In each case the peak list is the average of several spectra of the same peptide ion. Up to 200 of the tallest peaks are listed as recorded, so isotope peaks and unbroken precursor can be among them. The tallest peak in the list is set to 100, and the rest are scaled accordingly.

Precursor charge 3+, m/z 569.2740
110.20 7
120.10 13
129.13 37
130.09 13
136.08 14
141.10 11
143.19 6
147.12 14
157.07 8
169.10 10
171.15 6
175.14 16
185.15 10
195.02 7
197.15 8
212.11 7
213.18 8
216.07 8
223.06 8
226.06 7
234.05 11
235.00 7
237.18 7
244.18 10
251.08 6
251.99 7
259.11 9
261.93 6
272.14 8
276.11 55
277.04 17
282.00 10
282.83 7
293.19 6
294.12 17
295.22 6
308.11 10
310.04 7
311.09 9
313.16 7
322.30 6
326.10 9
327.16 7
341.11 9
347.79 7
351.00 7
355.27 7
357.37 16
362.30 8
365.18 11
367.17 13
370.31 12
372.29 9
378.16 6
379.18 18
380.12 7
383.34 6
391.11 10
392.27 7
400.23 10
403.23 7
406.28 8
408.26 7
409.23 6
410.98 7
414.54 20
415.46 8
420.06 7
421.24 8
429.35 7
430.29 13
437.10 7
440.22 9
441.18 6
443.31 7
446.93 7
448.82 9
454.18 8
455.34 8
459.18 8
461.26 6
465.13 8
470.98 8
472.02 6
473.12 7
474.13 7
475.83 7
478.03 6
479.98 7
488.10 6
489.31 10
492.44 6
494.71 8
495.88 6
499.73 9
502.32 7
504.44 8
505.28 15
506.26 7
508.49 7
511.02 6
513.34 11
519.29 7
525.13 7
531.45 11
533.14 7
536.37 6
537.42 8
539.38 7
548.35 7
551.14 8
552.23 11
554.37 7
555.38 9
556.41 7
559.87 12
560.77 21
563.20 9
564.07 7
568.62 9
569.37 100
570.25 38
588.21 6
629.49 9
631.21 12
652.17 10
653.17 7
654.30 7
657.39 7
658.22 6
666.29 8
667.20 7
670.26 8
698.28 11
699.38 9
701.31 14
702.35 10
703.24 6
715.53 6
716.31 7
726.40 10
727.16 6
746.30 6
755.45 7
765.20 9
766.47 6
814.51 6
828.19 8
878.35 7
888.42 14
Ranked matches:
- NPVHN(+0.98)GHALLM(+15.99)NDTR, probability 70%
- N(+0.98)PVHNGHALLM(+15.99)NDTR, probability 25%
The doubt is over which residue is modified.
Peak assignments (top candidate):
110.20 → imm. H
175.14 → y1
212.11 → b2
276.11 → y2
294.12 → b3-NH3
379.18 → b7++
391.11 → y3
505.28 → y4
652.17 → y5

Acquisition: Sample origin: Zea mays. Peptides were fragmented with HCD. Fragment m/z values are accurate only to about 0.5.